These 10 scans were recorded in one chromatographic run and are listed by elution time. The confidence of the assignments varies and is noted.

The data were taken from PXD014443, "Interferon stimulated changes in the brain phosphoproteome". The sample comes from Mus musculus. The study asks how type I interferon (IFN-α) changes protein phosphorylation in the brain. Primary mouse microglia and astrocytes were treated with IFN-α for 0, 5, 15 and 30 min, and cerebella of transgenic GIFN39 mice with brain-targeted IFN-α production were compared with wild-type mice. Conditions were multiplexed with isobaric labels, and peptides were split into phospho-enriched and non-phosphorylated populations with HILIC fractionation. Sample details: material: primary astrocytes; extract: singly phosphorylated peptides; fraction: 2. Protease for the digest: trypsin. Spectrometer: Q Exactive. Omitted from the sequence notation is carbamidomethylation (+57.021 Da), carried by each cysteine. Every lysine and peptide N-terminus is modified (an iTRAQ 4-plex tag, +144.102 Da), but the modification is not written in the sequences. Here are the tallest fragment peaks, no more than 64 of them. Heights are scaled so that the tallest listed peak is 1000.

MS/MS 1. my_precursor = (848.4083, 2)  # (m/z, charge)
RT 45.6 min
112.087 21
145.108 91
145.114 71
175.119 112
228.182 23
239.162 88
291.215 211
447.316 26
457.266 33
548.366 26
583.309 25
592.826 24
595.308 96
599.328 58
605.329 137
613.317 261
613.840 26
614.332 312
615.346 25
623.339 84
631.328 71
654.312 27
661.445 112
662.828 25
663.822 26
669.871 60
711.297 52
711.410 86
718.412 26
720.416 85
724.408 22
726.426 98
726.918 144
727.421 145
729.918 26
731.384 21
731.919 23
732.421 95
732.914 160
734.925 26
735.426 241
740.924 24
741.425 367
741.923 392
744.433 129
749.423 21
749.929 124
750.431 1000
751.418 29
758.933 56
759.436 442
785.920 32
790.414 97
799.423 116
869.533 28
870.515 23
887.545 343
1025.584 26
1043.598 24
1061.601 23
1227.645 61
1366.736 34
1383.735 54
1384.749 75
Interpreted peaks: imm. R-NH3 112.087 | whole tag 145.108 | y1 291.215 | y2 447.316 | b3-H3PO4 457.266 | y3 548.366 | b10-H3PO4^2 654.312 | y4 661.445 | b5-H3PO4 711.297 | prec-H3PO4^2 799.423 | y6-H2O 869.533 | y6-NH3 870.515 | y6 887.545 | y8-H3PO4 1043.598
Potential peptides:
#1 S[Phospho]SRSS[Phospho]PELTRK (prob. 50%)
#2 SS[Phospho]RSS[Phospho]PELTRK (prob. 25%)
#3 S[Phospho]SRS[Phospho]SPELTRK (prob. 5%)
Localization is not certain.

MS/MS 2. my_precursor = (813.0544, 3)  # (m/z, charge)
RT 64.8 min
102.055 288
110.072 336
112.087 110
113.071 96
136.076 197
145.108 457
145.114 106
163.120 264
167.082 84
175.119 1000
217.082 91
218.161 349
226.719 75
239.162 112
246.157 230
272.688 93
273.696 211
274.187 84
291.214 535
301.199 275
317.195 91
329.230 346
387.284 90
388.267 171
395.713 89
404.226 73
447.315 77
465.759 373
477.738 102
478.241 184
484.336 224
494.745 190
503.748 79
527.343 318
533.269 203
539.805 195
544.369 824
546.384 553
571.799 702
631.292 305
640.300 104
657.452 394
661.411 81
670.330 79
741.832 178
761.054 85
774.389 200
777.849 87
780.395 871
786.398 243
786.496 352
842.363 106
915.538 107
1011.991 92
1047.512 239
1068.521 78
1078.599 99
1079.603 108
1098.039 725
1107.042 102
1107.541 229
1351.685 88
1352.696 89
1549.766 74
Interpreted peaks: imm. E 102.055 | imm. R-NH3 112.087 | imm. Y 136.076 | whole tag 145.108 | y1 175.119 | SE internal 217.082 | a1 218.161 | b1 246.157 | y3^2 272.688 | b2 317.195 | y4^2 329.230 | b6^2 395.713 | b3 404.226 | y2 447.315 | b8-H3PO4^2 494.745 | y3-NH3 527.343 | b4 533.269 | y7^2 539.805 | y3 544.369 | b11-H3PO4^2 631.292 | y4 657.452 | prec-H3PO4^3 780.395 | y5 786.496 | y6 915.538 | y16-H3PO4^2 1011.991 | y17-H3PO4^2 1047.512 | y7 1078.599 | y7 isotope 1079.603 | y12-H3PO4 1549.766
Potential peptides:
#1 TASETRS[Phospho]EGSEYEEIPKR (prob. 90%)
#2 TASETRSEGS[Phospho]EYEEIPKR (prob. 5%)
#3 TASET[Phospho]RSEGSEYEEIPKR (prob. 5%)
Localization is not certain.
Chemical formula: C93[13C]6H162N27[15N]2O40P
Bond coverage: 12 of 17
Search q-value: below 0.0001

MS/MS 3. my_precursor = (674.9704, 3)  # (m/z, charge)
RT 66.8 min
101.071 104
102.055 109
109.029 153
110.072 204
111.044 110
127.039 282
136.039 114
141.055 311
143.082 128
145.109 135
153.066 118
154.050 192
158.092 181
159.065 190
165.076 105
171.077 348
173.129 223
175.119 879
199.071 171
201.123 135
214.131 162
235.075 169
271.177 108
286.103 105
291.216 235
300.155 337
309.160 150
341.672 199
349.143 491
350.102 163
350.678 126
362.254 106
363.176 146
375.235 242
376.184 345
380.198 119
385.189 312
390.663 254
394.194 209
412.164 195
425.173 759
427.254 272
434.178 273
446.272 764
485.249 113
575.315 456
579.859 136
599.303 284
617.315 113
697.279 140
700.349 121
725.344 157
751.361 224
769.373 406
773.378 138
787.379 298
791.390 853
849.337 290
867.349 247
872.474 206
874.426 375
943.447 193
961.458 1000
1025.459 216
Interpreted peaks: imm. E 102.055 | whole tag 145.109 | y1-NH3 158.092 | SI-CO internal 173.129 | y1 175.119 | SI internal 201.123 | b3-H3PO4^2 214.131 | SM[Oxidation] internal 235.075 | y2-NH3 271.177 | b5-H3PO4^2 300.155 | b5^2 349.143 | SM[Oxidation]D internal 350.102 | b6-H3PO4^2 350.678 | y3 375.235 | b6-H2O^2 390.663 | b7-H3PO4^2 394.194 | b3-H3PO4 427.254 | b7-H2O^2 434.178 | y4 446.272 | y5 575.315 | b5-H3PO4 599.303 | b5 697.279 | b6-H3PO4 700.349 | y7-H2O 773.378 | b7-H3PO4 787.379 | y7 791.390 | b7-H2O 867.349 | y8-CH4SO 874.426 | y9-CH4SO 961.458 | y9 1025.459
Potential peptides:
#1 RGS[Phospho]GDTSISM[Oxidation]DTEASIR (prob. 99%)
Chemical formula: C73[13C]3H132N24[15N]O35PS
Bond coverage: 7 of 16

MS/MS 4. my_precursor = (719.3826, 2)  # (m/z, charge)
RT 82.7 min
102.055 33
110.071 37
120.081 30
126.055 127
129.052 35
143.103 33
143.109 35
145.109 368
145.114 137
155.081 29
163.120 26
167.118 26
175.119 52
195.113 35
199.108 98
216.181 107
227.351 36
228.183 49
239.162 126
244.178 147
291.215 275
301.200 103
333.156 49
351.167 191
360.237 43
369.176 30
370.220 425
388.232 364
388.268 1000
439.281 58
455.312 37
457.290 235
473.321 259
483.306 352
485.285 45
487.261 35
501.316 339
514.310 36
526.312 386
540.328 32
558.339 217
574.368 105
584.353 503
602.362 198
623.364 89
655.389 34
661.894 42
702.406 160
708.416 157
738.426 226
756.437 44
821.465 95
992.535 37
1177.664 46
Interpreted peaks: whole tag 145.109 | PP-CO internal 167.118 | PP internal 195.113 | TP internal 199.108 | a1 216.181 | b1 244.178 | y1 291.215 | b2 301.200 | a3 360.237 | b3-H2O 370.220 | b3 388.232 | y2 388.268 | y3-H3PO4 457.290 | a4 473.321 | b4-H2O 483.306 | b4 501.316 | a5 574.368 | b5-H2O 584.353 | b5 602.362 | y6-H3PO4 738.426
Potential peptides:
#1 VGSLTPPSS[Phospho]PK (prob. 90%)
Chemical formula: C55[13C]6H105N14[15N]2O21P
Bond coverage: 7 of 10

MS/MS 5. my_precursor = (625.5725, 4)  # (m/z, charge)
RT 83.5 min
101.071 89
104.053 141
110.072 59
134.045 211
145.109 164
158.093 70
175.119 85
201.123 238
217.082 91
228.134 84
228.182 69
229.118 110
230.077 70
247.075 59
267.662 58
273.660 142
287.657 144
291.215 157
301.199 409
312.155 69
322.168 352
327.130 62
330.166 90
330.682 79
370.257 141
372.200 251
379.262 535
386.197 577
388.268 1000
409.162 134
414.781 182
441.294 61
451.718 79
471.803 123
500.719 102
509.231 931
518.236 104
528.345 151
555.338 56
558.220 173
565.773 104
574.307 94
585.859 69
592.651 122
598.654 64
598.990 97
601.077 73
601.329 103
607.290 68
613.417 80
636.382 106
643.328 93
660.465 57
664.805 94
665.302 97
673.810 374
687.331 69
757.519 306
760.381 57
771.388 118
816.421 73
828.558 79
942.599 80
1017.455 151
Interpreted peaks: imm. Q 101.071 | imm. M 104.053 | whole tag 145.109 | DI-CO internal 201.123 | SE internal 217.082 | IN internal 228.134 | DI internal 229.118 | MD internal 247.075 | b4^2 287.657 | y1 291.215 | DIT-H2O internal 312.155 | b5-H3PO4^2 322.168 | DIT internal 330.166 | y2-H2O 370.257 | y4^2 379.262 | b6-H3PO4^2 386.197 | y2 388.268 | y5^2 414.781 | APK internal 441.294 | b7-H3PO4^2 451.718 | y6^2 471.803 | b8-H3PO4^2 509.231 | y7^2 528.345 | NAPK internal 555.338 | b8^2 558.220 | b9-H3PO4^2 565.773 | b4 574.307 | y8^2 585.859 | prec-H3PO4^4 601.077 | prec-H3PO4^4 isotope 601.329 | y9^2 636.382 | b5-H3PO4 643.328 | y3 660.465 | b11-H3PO4^2 673.810 | y4 757.519 | b6-H3PO4 771.388 | y5 828.558 | y6 942.599 | b8-H3PO4 1017.455
Potential peptides:
#1 GRSES[Phospho]QMDITDINAPKPK (prob. 99%)
Chemical formula: C94[13C]9H176N28[15N]3O36PS
Bond coverage: 11 of 17
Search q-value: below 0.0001

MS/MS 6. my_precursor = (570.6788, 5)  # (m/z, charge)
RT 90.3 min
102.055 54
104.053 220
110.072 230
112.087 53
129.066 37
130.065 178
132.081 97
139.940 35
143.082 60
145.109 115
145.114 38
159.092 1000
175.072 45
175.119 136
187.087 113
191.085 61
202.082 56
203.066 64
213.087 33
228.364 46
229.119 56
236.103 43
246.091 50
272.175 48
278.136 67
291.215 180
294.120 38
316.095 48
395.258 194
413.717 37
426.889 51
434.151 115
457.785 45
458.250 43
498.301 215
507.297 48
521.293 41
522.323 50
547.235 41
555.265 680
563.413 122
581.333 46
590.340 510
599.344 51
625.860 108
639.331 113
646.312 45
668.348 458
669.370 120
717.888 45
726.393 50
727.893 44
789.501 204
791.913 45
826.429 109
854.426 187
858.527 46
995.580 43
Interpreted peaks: imm. E 102.055 | imm. M 104.053 | imm. H 110.072 | whole tag 145.109 | imm. W 159.092 | DS-CO internal 175.072 | NS internal 202.082 | DS internal 203.066 | DL internal 229.119 | MN internal 246.091 | b4^2 278.136 | y1 291.215 | y4^2 395.258 | y6-H3PO4^2 498.301 | b4 555.265 | y2 563.413 | y8-H3PO4^2 590.340 | y9-H3PO4^2 625.860 | y8^2 639.331 | b5 668.348 | y10-H3PO4^2 669.370 | y11-H3PO4^2 726.393 | y4 789.501 | y12-H3PO4^2 791.913 | a6 826.429 | b6 854.426 | y5-H3PO4 858.527 | y6-H3PO4 995.580
Potential peptides:
#1 HGTDLWIDSMNSAPSHS[Phospho]PEKK (prob. 98%)
Chemical formula: C112[13C]9H190N32[15N]3O40PS
Bond coverage: 7 of 20

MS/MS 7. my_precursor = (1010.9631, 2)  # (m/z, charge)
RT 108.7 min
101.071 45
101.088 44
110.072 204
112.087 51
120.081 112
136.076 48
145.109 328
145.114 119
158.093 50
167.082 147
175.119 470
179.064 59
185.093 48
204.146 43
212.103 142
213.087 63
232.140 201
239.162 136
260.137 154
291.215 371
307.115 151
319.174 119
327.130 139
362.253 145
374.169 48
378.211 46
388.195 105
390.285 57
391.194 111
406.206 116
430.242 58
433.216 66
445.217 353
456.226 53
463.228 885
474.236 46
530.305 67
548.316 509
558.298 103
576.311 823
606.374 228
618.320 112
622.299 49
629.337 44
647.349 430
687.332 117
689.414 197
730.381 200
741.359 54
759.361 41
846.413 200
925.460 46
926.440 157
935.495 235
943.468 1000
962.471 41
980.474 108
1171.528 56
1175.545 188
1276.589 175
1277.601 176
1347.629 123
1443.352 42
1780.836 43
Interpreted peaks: imm. R-NH3 112.087 | imm. Y 136.076 | whole tag 145.109 | y1-NH3 158.093 | y1 175.119 | a1 204.146 | b1 232.140 | b2 319.174 | y3-NH3 374.169 | a3 378.211 | b3-H2O 388.195 | y3 391.194 | b3 406.206 | b4-H2O 445.217 | PMGAV internal 456.226 | b4 463.228 | a5 548.316 | b5-H2O 558.298 | b5 576.311 | y6 618.320 | b6-H2O 629.337 | b6 647.349 | b7-H2O 730.381 | y8 846.413 | y9-H2O 925.460 | y9-NH3 926.440 | y9 943.468 | b9-H3PO4 980.474 | y11-H3PO4 1175.545 | y12-H3PO4 1276.589 | y12-H3PO4 isotope 1277.601 | y13-H3PO4 1347.629
Potential peptides:
#1 SSSGLATYS[Phospho]PPMGAVSER (prob. 98%)
Chemical formula: C79[13C]3H134N22[15N]O32PS
Bond coverage: 11 of 17

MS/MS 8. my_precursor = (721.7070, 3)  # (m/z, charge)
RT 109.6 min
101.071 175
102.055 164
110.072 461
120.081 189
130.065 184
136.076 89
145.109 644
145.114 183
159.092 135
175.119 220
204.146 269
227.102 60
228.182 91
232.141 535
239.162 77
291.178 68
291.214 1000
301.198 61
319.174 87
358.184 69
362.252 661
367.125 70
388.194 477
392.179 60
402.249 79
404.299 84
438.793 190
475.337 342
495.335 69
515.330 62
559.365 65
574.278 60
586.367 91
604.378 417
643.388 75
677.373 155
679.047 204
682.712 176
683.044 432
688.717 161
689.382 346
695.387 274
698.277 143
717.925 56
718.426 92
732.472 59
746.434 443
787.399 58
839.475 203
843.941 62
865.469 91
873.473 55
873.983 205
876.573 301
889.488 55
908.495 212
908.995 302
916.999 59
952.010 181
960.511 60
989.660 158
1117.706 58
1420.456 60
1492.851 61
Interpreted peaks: imm. Q 101.071 | imm. E 102.055 | whole tag 145.109 | imm. W 159.092 | a1 204.146 | b1 232.141 | a2 291.178 | y1 291.214 | b2 319.174 | y2 362.252 | b3-H3PO4 388.194 | KE internal 402.249 | y5^2 438.793 | y3 475.337 | y6^2 495.335 | LKE internal 515.330 | y7^2 559.365 | b4-H3PO4 574.278 | y4-H2O 586.367 | y4 604.378 | EQLK internal 643.388 | y10^2 717.925 | y10^2 isotope 718.426 | y11^2 746.434 | y12^2 839.475 | y13-H3PO4^2 873.983 | y5 876.573 | y6 989.660
Potential peptides:
#1 SSS[Phospho]WGSTEQLKEIAK (prob. 98%)
Chemical formula: C83[13C]9H152N22[15N]3O32P
Bond coverage: 12 of 14
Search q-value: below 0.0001

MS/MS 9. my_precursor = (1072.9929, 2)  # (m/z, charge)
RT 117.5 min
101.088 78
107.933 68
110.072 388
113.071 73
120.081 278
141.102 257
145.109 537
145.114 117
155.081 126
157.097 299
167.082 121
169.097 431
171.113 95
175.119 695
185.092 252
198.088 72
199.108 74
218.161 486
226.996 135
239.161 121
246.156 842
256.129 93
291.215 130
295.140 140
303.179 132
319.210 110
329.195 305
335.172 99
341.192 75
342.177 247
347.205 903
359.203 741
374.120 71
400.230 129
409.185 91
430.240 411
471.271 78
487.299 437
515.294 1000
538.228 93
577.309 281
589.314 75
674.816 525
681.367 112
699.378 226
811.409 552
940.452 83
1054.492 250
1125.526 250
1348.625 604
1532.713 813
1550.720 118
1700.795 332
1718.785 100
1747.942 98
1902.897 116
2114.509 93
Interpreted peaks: imm. F 120.081 | PA-CO internal 141.102 | whole tag 145.109 | PG internal 155.081 | PS-CO internal 157.097 | PS-H2O internal 167.082 | PA internal 169.097 | TP-CO internal 171.113 | y1 175.119 | PS internal 185.092 | TP internal 199.108 | a1 218.161 | b1 246.156 | APS internal 256.129 | a2 319.210 | b2-H2O 329.195 | y3-H2O 341.192 | y3-NH3 342.177 | b2 347.205 | y3 359.203 | y4 430.240 | a4 487.299 | b4 515.294 | y5 577.309 | y13-H3PO4^2 674.816 | b6-H2O 681.367 | b6 699.378 | y7 811.409 | y8 940.452 | y9 1054.492 | y10 1125.526 | y13-H3PO4 1348.625 | y15-H3PO4 1532.713 | y17-H3PO4 1700.795
Potential peptides:
#1 TTPAPSPGS[Phospho]ANESFFAPSR (prob. 99%)
Chemical formula: C88[13C]3H138N24[15N]O33P
Bond coverage: 12 of 18

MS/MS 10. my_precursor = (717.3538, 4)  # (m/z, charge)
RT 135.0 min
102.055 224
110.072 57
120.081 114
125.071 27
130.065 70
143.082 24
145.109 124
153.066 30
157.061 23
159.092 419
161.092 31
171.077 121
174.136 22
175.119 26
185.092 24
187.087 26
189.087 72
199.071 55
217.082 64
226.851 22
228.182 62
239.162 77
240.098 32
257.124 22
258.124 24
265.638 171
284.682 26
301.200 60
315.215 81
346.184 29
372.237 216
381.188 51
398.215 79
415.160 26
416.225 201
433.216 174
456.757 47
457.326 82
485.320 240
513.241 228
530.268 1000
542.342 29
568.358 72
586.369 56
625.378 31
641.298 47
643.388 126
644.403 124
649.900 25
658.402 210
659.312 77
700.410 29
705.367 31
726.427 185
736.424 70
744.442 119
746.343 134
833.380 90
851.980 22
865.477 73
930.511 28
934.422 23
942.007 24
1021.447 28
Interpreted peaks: imm. E 102.055 | imm. F 120.081 | whole tag 145.109 | imm. W 159.092 | ST-CO internal 161.092 | ST-H2O internal 171.077 | a1 174.136 | PS internal 185.092 | ST internal 189.087 | ES-H2O internal 199.071 | ES internal 217.082 | y5-NH3^2 257.124 | y5^2 265.638 | b2 315.215 | y3 346.184 | b3 372.237 | PSGR internal 398.215 | y4 433.216 | a4 457.326 | b4 485.320 | y5-NH3 513.241 | y5 530.268 | b5-H2O 568.358 | b5 586.369 | b6-H2O 625.378 | y6-H2O 641.298 | b6 643.388 | b10^2 658.402 | y6 659.312 | b7-H2O 726.427 | b12-H3PO4^2 736.424 | b7 744.442 | y7 746.343 | y8 833.380 | b8 930.511 | y9 934.422 | y10 1021.447
Potential peptides:
#1 GLGLTGTWLKSS[Phospho]FESTSSEPSGRN (prob. 55%)
#2 GLGLTGTWLKS[Phospho]SFESTSSEPSGRN (prob. 35%)
#3 GLGLTGTWLKSSFES[Phospho]TSSEPSGRN (prob. 5%)
Localization is not certain.